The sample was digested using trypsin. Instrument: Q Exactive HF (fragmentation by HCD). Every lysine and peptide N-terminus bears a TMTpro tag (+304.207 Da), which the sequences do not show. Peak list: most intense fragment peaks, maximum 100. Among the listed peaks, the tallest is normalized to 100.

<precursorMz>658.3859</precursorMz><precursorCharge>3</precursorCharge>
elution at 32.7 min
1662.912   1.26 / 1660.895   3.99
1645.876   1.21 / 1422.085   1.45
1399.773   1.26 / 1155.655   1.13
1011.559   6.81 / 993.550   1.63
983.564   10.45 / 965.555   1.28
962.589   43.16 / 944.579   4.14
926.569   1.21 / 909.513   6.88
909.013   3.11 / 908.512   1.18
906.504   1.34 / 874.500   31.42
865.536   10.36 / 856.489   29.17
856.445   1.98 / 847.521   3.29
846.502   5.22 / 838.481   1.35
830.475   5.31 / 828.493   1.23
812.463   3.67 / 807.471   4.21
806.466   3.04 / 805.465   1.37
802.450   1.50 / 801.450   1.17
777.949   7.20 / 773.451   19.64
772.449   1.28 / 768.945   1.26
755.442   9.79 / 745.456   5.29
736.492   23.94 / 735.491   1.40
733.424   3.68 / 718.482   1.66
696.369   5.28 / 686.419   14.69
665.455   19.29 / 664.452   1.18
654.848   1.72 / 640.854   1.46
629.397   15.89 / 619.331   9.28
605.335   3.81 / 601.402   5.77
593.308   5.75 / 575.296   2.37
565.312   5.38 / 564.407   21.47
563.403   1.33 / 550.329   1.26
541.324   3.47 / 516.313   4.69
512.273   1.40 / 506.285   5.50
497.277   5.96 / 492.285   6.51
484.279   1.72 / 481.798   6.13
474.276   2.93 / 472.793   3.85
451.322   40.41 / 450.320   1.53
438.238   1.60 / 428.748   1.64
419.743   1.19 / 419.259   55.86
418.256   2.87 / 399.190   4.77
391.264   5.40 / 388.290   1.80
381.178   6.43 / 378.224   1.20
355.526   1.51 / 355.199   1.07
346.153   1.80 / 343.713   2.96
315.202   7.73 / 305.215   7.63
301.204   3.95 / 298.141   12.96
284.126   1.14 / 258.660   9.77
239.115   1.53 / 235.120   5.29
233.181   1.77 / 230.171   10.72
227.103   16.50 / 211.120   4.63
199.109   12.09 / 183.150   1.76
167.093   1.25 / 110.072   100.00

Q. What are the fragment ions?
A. 451.322 = y1 +K, 564.407 = y2 +L, 665.455 = y3 +T, 736.492 = y4 +A, 865.536 = y5 +E, 962.589 = y6 +P, 481.798 = y6²⁺, 550.329 = y7²⁺ +H, 777.949 = y12²⁺, 419.259 = b1 +N, 516.313 = b2 +P, 629.397 = b3 +L, 686.419 = b4 +G, 773.451 = b5 +S, 874.500 = b6 +T, 1011.559 = b7 +H, 506.285 = b7²⁺, 619.331 = b9²⁺ +PE, 654.848 = b10²⁺ +A, 718.482 = y4-H2O, 847.521 = y5-H2O, 944.579 = y6-H2O, 472.793 = y6-H2O²⁺, 541.324 = y7-H2O²⁺, 768.945 = y12-H2O²⁺, 755.442 = b5-H2O, 856.489 = b6-H2O, 993.550 = b7-H2O, 497.277 = b7-H2O²⁺, 696.369 = b11-H2O²⁺, 391.264 = a1, 601.402 = a3, 745.456 = a5, 846.502 = a6, 983.564 = a7, 199.109 = int. PE-CO, 211.120 = int. TH-CO, 227.103 = int. PE, 235.120 = int. HP, 239.115 = int. TH, 298.141 = int. PEA, 355.199 = int. PLGS, 399.190 = int. PEAT, 512.273 = int. PEATL, 593.308 = int. PLGSTH, 110.072 = immonium H, 305.215 = whole tag

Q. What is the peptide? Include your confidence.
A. NPLGSTHPEATLK [99%]

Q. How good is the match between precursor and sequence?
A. theoretical_mz=658.3819; error=+6.1 ppm.

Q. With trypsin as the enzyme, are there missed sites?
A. No.

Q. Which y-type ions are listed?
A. y1, y2, y3, y4, y5, y6, y7 and y12.